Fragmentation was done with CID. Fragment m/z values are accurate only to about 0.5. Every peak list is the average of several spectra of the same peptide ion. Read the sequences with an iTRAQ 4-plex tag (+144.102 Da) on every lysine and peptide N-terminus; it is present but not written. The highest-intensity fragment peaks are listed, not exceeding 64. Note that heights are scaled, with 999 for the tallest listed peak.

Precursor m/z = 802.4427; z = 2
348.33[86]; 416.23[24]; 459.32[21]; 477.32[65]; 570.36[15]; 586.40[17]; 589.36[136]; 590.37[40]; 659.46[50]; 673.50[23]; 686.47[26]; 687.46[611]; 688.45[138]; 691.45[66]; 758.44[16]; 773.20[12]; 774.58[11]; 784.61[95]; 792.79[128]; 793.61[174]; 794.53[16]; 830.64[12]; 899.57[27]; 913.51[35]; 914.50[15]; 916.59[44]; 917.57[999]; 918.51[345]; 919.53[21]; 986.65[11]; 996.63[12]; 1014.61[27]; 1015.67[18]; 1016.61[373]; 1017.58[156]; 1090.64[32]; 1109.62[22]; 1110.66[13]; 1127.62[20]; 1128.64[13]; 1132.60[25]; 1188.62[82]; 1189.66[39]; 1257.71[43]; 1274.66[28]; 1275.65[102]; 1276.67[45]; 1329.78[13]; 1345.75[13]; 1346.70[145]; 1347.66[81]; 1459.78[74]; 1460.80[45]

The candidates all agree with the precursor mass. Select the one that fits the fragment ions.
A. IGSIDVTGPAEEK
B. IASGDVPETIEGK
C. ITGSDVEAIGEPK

Choice B, IASGDVPETIEGK. b and y ion matches: 4 for A, 17 for B and 8 for C.

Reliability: 99%
Marked peaks: {"348.33": "y(2)", "416.23": "b(3)", "477.32": "y(3)", "570.36": "b(5)-H2O", "590.37": "y(4)", "659.46": "a(6)", "673.50": "y(5)-H2O", "687.46": "b(6)", "688.45": "b(6) iso1", "691.45": "y(5)", "784.61": "b(7)", "793.61": "prec-H2O 2+", "899.57": "y(7)-H2O", "913.51": "b(8)", "914.50": "b(8) iso1", "917.57": "y(7)", "918.51": "y(7) iso1", "1014.61": "b(9)", "1015.67": "b(9) iso1", "1016.61": "y(8)", "1017.58": "y(8) iso1", "1109.62": "b(10)-H2O", "1110.66": "b(10)-H2O iso1", "1127.62": "b(10)", "1128.64": "b(10) iso1", "1188.62": "y(10)", "1189.66": "y(10) iso1", "1257.71": "y(11)-H2O", "1275.65": "y(11)", "1276.67": "y(11) iso1", "1346.70": "y(12)", "1347.66": "y(12) iso1"}